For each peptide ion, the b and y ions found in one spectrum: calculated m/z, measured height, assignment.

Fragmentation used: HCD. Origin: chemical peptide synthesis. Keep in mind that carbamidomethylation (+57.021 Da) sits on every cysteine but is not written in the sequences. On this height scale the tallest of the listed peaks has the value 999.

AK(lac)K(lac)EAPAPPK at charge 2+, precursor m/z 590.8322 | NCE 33
(147.11 68) y1+
(244.17 249) y2+
(272.16 282) b2+
(336.68 6) b5++
(341.22 999) y3+
(355.20 5) y7++
(385.21 11) b6++
(412.26 48) y4+
(455.26 39) y8++
(472.28 165) b3+
(509.31 229) y5+
(555.31 133) y9++
(580.35 214) y6+
(601.32 89) b4+
(672.36 66) b5+
(709.39 339) y7+
(769.41 65) b6+
(840.45 63) b7+
(909.50 697) y8+
(937.50 12) b8+
(1109.62 7) y9+

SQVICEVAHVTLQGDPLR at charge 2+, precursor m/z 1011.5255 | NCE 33
(175.12 202) y1+
(216.10 675) b2+
(315.17 500) b3+
(385.26 999) y3+
(428.25 120) b4+
(500.28 18) y4+
(557.30 52) y5+
(568.31 23) y10++
(588.28 42) b5+
(685.36 82) y6+
(717.32 64) b6+
(797.90 76) y14++
(798.45 68) y7+
(816.39 38) b7+
(854.45 57) y15++
(887.43 43) b8+
(899.49 329) y8+
(903.98 58) y16++
(998.56 267) y9+
(1024.49 124) b9+
(1123.56 90) b10+
(1135.62 391) y10+
(1206.66 391) y11+
(1224.60 28) b11+
(1305.73 158) y12+
(1434.77 115) y13+
(1465.75 38) b13+
(1594.80 225) y14+
(1637.80 102) b15+
(1707.88 103) y15+
(1806.95 28) y16+

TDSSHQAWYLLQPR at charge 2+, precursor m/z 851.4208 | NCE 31
(175.12 999) y1+
(217.08 194) b2+
(272.17 708) y2+
(391.15 100) b4+
(400.23 352) y3+
(488.27 196) y7++
(513.31 300) y4+
(528.20 260) b5+
(595.27 36) b10++
(626.40 201) y5+
(656.26 273) b6+
(656.35 222) y10++
(699.87 58) y11++
(727.30 326) b7+
(743.38 235) y12++
(764.36 70) b13++
(789.46 359) y6+
(975.54 559) y7+
(1046.58 557) y8+
(1076.44 152) b9+
(1174.64 513) y9+
(1302.61 129) b11+
(1311.70 37) y10+
(1430.67 24) b12+

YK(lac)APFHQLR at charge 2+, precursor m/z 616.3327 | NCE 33
(175.12 168) y1+
(277.16 16) y4++
(288.20 33) y2+
(350.70 23) y5++
(364.19 379) b2+
(399.22 157) y6++
(416.26 66) y3+
(434.74 135) y7++
(435.22 179) b3+
(534.80 52) y8++
(553.32 122) y4+
(700.39 98) y5+
(797.44 999) y6+
(868.48 888) y7+
(1068.59 77) y8+

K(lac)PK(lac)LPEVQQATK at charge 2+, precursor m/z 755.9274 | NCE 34
(147.11 148) y1+
(248.16 60) y2+
(298.18 331) b2+
(319.20 70) y3+
(447.26 58) y4+
(498.29 590) b3+
(575.31 74) y5+
(611.38 268) b4+
(655.87 316) y11++
(674.38 66) y6+
(803.43 39) y7+
(837.47 72) b6+
(900.48 999) y8+
(936.54 47) b7+
(1013.56 277) y9+
(1064.60 51) b8+
(1213.68 120) y10+
(1310.73 93) y11+

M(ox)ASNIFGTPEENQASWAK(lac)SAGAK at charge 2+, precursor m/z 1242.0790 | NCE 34
(147.11 126) y1+
(219.08 579) b2+
(275.17 269) y3+
(306.11 200) b3+
(346.21 206) y4+
(420.15 325) b4+
(433.24 659) y5+
(533.24 528) b5+
(633.36 321) y6+
(680.31 90) b6+
(704.39 562) y7+
(838.38 110) b8+
(890.47 317) y8+
(977.51 453) y9+
(1048.54 307) y10+
(1176.60 123) y11+
(1290.64 203) y12+
(1419.69 126) y13+
(1645.78 999) y15+
(1803.85 293) y17+
(1950.92 102) y18+

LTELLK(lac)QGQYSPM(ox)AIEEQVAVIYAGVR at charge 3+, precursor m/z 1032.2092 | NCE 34
(175.12 230) y1+
(215.14 95) b2+
(331.21 191) y3+
(344.18 200) b3+
(402.25 223) y4+
(457.27 248) b4+
(565.31 528) y5+
(570.35 136) b5+
(678.39 484) y6+
(770.47 141) b6+
(777.46 469) y7+
(789.40 44) b13++
(848.50 999) y8+
(898.52 129) b7+
(947.57 416) y9+
(1075.63 330) y10+
(1083.60 73) b9+
(1204.67 362) y11+
(1246.67 87) b10+
(1333.70 731) b11+
(1333.71 731) y12+
(1446.80 122) y13+
(1517.83 97) y14+
(1761.91 58) b15+
(1761.92 58) y16+

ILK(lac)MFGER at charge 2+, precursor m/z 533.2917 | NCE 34
(175.12 352) y1+
(227.18 124) b2+
(304.16 17) y2+
(361.18 121) y3+
(420.21 55) y6++
(427.29 138) b3+
(476.75 43) y7++
(508.25 357) y4+
(639.29 744) y5+
(839.41 999) y6+
(952.49 322) y7+

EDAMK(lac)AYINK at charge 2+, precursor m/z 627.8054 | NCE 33
(147.11 280) y1+
(245.08 452) b2+
(261.16 976) y2+
(316.11 376) b3+
(374.24 471) y3+
(404.73 119) y6++
(447.15 16) b4+
(470.25 136) y7++
(537.30 584) y4+
(608.34 999) y5+
(647.27 30) b5+
(718.31 37) b6+
(808.46 954) y6+
(939.50 330) y7+
(1010.53 224) y8+
(1108.50 27) b9+
(1125.56 50) y9+

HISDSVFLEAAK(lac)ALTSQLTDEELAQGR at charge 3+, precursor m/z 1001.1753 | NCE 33
(175.12 825) y1+
(232.14 419) y2+
(251.15 155) b2+
(320.16 108) b6++
(338.18 96) b3+
(360.20 245) y3+
(431.24 456) y4+
(450.23 176) b8++
(453.21 87) b4+
(514.76 211) b9++
(544.32 292) y5+
(550.27 137) b10++
(639.31 226) b6+
(673.36 210) y6+
(685.85 92) b12++
(721.37 90) b13++
(786.38 290) b7+
(802.41 376) y7+
(899.46 388) b8+
(917.43 302) y8+
(1018.48 999) y9+
(1028.50 299) b9+
(1131.56 572) y10+
(1170.58 617) b11+
(1259.62 257) y11+
(1346.65 576) y12+
(1370.70 312) b12+
(1441.73 295) b13+
(1447.70 548) y13+
(1554.82 127) b14+
(1560.79 117) y14+
(1631.82 165) y15+

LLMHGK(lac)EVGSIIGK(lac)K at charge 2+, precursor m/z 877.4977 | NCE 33
(147.11 321) y1+
(227.18 329) b2+
(347.23 340) y2+
(404.25 791) y3+
(495.27 260) b4+
(517.33 486) y4+
(552.30 152) b5+
(698.89 999) y12++
(717.45 58) y6+
(752.41 200) b6+
(764.41 268) y13++
(774.47 444) y7+
(820.96 83) y14++
(873.54 202) y8+
(881.45 350) b7+
(980.52 269) b8+
(1002.58 197) y9+
(1124.58 348) b10+
(1202.70 195) y10+
(1237.66 141) b11+
(1259.72 803) y11+
(1350.74 246) b12+
(1396.78 241) y12+
(1407.77 116) b13+

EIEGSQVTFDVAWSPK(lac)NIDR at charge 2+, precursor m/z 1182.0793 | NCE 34
(175.12 747) y1+
(243.13 104) b2+
(290.15 84) y2+
(517.27 162) y4+
(743.36 91) b7+
(814.44 806) y6+
(901.47 999) y7+
(1087.55 733) y8+
(1158.59 908) y9+
(1257.66 504) y10+
(1372.69 647) y11+
(1519.75 392) y12+
(1620.80 783) y13+
(1719.87 176) y14+

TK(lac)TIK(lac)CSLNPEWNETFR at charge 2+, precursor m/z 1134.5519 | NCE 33
(175.12 315) y1+
(302.17 451) b2+
(403.22 434) b3+
(423.24 143) y3+
(552.28 48) y4+
(852.40 293) y6+
(858.92 91) b13++
(973.96 58) b15++
(981.44 56) y7+
(1078.50 999) y8+
(1192.54 330) y9+
(1305.62 173) y10+
(1392.65 335) y11+

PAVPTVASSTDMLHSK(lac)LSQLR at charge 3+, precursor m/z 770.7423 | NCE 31
(169.10 999) b2+
(175.12 147) y1+
(268.17 277) b3+
(288.20 21) y2+
(365.22 31) b4+
(416.26 8) y3+
(503.29 43) y4+
(565.33 9) b6+
(616.38 58) y5+
(642.86 21) y10++
(700.37 41) y11++
(750.90 23) y12++
(816.49 64) y6+
(837.93 106) y14++
(873.45 127) y15++
(903.53 67) y7+
(922.98 92) y16++
(973.50 107) y17++
(1022.03 401) y18++
(1026.51 36) b11+
(1040.58 163) y8+
(1071.56 24) y19++
(1153.67 100) y9+
(1157.55 14) b12+
(1284.71 19) y10+
(1399.74 27) y11+
(1500.78 6) y12+
(1587.82 49) y13+
(1674.85 50) y14+